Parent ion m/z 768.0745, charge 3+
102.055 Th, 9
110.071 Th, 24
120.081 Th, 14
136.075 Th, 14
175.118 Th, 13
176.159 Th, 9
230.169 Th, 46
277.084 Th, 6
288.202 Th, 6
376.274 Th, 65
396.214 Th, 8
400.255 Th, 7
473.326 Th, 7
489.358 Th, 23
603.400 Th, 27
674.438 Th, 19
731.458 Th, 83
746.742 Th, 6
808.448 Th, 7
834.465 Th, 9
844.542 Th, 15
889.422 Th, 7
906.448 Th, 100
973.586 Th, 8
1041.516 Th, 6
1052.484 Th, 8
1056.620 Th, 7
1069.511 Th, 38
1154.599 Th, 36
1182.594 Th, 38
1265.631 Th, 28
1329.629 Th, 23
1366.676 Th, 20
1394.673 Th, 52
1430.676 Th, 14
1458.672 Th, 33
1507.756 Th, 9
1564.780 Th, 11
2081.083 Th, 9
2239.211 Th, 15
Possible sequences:
1. (+229.16)-ERFEDYIM(+15.99)EIGANIK(+229.16) (confidence 99%)
Molecular formula: C97[13C]8H166N22[15N]2O31S; Theoretical neutral mass: 2301.2081 Da; Precursor error: -2.8 ppm; Explained intensity: 86%; Backbone bonds with an ion: 11 of 14; Protein match: Barrier-to-autointegration factor 1 (NEMVEDRAFT_v1g195148, A7T0B6); Location: 56-70
Fragment matches: 376.274 is y1; 489.358 is y2; 603.400 is y3; 674.438 is y4; 731.458 is y5; 844.542 is y6; 973.586 is y7; 396.214 is b4 2+; 906.448 is b5; 1069.511 is b6; 1182.594 is b7; 1329.629 is b8; 1458.672 is b9; 1056.620 is y8-CH4SO; 889.422 is b5-NH3; 1052.484 is b6-NH3; 1265.631 is b8-CH4SO; 1394.673 is b9-CH4SO; 1507.756 is b10-CH4SO; 1564.780 is b11-CH4SO; 1041.516 is a6; 1154.599 is a7; 1430.676 is a9; 746.742 is prec-CH4SO 3+; 277.084 is int M(+15.99)E; 102.055 is imm(E); 120.081 is imm(F); 136.075 is imm(Y); 230.169 is intact tag

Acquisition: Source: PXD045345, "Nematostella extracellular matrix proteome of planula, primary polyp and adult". This one is from Nematostella vectensis. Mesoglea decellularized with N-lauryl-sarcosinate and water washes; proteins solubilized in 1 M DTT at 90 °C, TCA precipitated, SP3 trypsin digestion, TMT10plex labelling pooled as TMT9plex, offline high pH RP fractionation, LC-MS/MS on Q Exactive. Conditions of this sample: material: decellularized mesoglea (extracellular matrix). Enzymatic digestion was performed using trypsin. Recorded on Q Exactive.